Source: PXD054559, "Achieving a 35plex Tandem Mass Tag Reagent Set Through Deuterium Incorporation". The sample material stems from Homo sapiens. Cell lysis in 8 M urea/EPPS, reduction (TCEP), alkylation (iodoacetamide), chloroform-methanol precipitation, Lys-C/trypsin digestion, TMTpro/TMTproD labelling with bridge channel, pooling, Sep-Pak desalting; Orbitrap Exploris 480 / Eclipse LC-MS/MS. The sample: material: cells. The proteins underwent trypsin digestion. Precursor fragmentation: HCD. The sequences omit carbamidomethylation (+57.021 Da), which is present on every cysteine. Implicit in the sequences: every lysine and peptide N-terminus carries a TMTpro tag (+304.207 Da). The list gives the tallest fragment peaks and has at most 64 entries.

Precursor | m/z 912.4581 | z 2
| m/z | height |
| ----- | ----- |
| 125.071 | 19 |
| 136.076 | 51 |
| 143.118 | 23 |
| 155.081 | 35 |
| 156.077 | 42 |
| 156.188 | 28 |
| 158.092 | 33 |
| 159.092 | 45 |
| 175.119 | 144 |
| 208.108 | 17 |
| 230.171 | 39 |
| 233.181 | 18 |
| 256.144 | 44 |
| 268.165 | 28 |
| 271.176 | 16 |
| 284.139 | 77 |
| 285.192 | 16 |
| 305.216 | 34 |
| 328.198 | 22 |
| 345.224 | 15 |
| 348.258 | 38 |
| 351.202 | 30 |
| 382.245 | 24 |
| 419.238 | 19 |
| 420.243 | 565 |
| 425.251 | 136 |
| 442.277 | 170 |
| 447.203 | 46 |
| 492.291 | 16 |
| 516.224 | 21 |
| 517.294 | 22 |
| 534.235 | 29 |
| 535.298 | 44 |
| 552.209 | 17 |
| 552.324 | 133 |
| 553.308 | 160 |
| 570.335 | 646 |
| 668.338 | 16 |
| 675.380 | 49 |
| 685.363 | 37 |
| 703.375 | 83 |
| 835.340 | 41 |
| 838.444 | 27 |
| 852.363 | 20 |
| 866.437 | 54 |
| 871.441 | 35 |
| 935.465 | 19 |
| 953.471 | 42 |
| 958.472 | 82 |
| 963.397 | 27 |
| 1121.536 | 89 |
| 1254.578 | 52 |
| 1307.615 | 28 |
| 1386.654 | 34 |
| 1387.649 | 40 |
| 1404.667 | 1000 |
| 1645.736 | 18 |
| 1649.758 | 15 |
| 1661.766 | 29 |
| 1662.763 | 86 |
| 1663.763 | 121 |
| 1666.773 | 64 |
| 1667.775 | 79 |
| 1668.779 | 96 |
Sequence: DPWYSWDQPGLR
Probability correct: 99%
Other possibilities: none
Modifications: only the fixed ones; Bonds covered: 10 of 11; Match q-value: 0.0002; Protein: NADH dehydrogenase [ubiquinone] 1 beta subcomplex subunit 8, mitochondrial (NDUFB8, O95169); Taxon: Homo sapiens; Precursor neutral mass: 1822.902 Da; Order taken from the database: G10-L11
Assignments: 1404.67 -> y(11), 570.34 -> y(5), 420.24 -> b(1), 442.28 -> y(4), 553.31 -> y(5)-NH3, 175.12 -> y(1), 425.25 -> y(4)-NH3, 1121.54 -> y(9), 703.38 -> b(3), 958.47 -> y(8), 284.14 -> int(PW), 866.44 -> b(4), 1254.58 -> b(7), 136.08 -> imm(Y), 675.38 -> a(3), 447.20 -> int(PWY), 159.09 -> imm(W), 256.14 -> int(PW-CO), 953.47 -> b(5), 835.34 -> int(PWYSWD), 1387.65 -> y(11)-NH3, 685.36 -> y(6), 871.44 -> y(7), 155.08 -> int(PG), 1386.65 -> y(11)-H2O, 305.22 -> intact tag, 158.09 -> y(1)-NH3, 534.24 -> int(PWYS), 268.17 -> int(PGL), 1307.62 -> y(10), 838.44 -> a(4), 328.20 -> y(3)-NH3, 517.29 -> b(2), 935.47 -> b(5)-H2O, 552.21 -> int(YSWD), 668.34 -> y(6)-NH3, 271.18 -> y(2)-NH3, 345.22 -> y(3)